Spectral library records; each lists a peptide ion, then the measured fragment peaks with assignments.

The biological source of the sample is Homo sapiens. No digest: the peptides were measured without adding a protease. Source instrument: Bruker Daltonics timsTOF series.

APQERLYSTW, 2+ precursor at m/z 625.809
[348.195] 67 = b6^2
[393.171] 132 = y3
[416.228] 63
[426.198] 60 = b4
[464.234] 107 = b8-H2O^2
[511.248] 63
[516.280] 64
[524.233] 71
[544.275] 59
[572.281] 76
[572.783] 142
[578.311] 59
[581.782] 107 = y9-NH3^2
[582.287] 271 = b5
[596.338] 96
[611.272] 261
[667.385] 82 = a6
[690.329] 88
[695.381] 315 = b6
[747.412] 62
[751.373] 124
[759.423] 148
[764.269] 76
[777.382] 107
[787.401] 340 = internal PQERLY
[825.418] 165 = y6
[830.443] 138 = a7
[834.404] 114
[846.425] 69
[856.423] 77
[858.444] 775 = b7
[865.316] 105
[872.435] 78
[874.433] 198
[878.433] 60
[901.443] 75
[908.406] 86
[912.498] 62
[917.474] 275 = a8
[927.471] 63 = b8-H2O
[929.472] 81
[938.446] 97
[945.472] 794 = b8
[954.461] 646 = y7
[957.467] 226
[975.489] 342
[980.351] 91
[1002.498] 108
[1017.469] 74
[1018.524] 301 = a9
[1028.511] 449 = b9-H2O
[1031.457] 102
[1046.522] 896 = b9
[1064.519] 290 = y8-H2O
[1082.523] 773 = y8
[1094.456] 63
[1111.478] 84
[1164.549] 110
[1177.574] 93
[1179.581] 831 = y9
[1214.576] 124
[1233.522] 170
[1250.616] 999 = precursor
[1641.838] 78
ID confidence: high, 99%

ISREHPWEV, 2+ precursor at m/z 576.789
[256.139] 21 = internal PW-CO
[284.135] 70 = internal PW
[298.165] 21
[317.118] 22
[360.690] 33 = b6^2
[389.201] 34
[413.180] 133 = internal PWE
[433.200] 21 = y3
[436.221] 29
[440.233] 36
[445.693] 37
[454.733] 23
[458.269] 56 = a4
[485.262] 21
[486.258] 41 = b4
[488.252] 37
[502.778] 22
[510.248] 26
[512.252] 31 = y4-H2O
[525.264] 26
[527.243] 24
[529.182] 25
[530.256] 190 = y4
[532.257] 55
[567.788] 37 = precursor-H2O^2
[580.333] 26
[585.318] 21
[595.328] 172 = a5
[606.297] 46 = b5-NH3
[623.324] 999 = b5
[649.304] 32 = y5-H2O
[656.022] 21
[669.298] 23
[669.551] 20
[686.330] 20
[713.416] 31
[720.378] 67 = b6
[765.375] 46
[769.352] 25
[776.367] 29
[820.332] 26
[824.483] 22
[861.405] 85
[867.392] 44
[876.461] 32
[878.462] 540 = a7
[890.415] 21
[906.455] 275 = b7
[918.410] 26
[952.453] 28 = y7
[958.428] 21
[1003.412] 19
[1007.506] 59 = a8
[1020.465] 33
[1035.515] 446 = b8
[1040.505] 25
[1054.581] 50
[1117.521] 42
[1135.567] 64
[1152.568] 608 = precursor
[1246.697] 32
[1503.986] 23
[1796.828] 28
[1909.927] 31
ID confidence: high, 99%

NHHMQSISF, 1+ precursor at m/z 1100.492
[293.112] 28
[328.143] 26
[329.120] 46
[371.154] 97
[389.162] 116 = b3
[395.138] 25
[397.161] 74 = internal HMQ
[403.145] 40
[413.258] 44
[414.192] 27
[422.176] 25
[430.140] 194
[466.173] 40
[478.185] 26
[487.243] 31
[492.216] 54 = a4
[503.200] 51 = b4-NH3
[514.268] 58
[520.208] 128 = b4
[543.223] 223
[547.032] 31
[552.210] 25
[571.262] 27
[590.278] 43
[597.272] 102
[604.273] 29
[606.279] 47
[608.283] 65
[614.256] 89
[624.304] 33
[648.257] 149 = b5
[672.416] 24
[684.317] 55
[686.301] 44
[692.244] 26
[700.243] 43
[709.372] 33
[711.246] 27
[712.328] 57 = y6
[716.320] 37
[717.296] 90 = b6-H2O
[721.282] 30
[725.304] 27
[727.273] 50
[735.292] 94 = b6
[746.331] 124
[767.342] 25
[788.391] 30
[803.429] 33
[812.328] 25
[814.349] 31
[821.495] 29
[830.357] 237 = b7-H2O
[848.385] 370 = b7
[897.458] 26
[935.419] 134 = b8
[953.422] 37
[958.516] 32
[966.470] 29
[986.405] 43 = y8
[1020.564] 51
[1065.450] 50
[1083.479] 230 = precursor-NH3
[1102.574] 999
ID confidence: high, 99%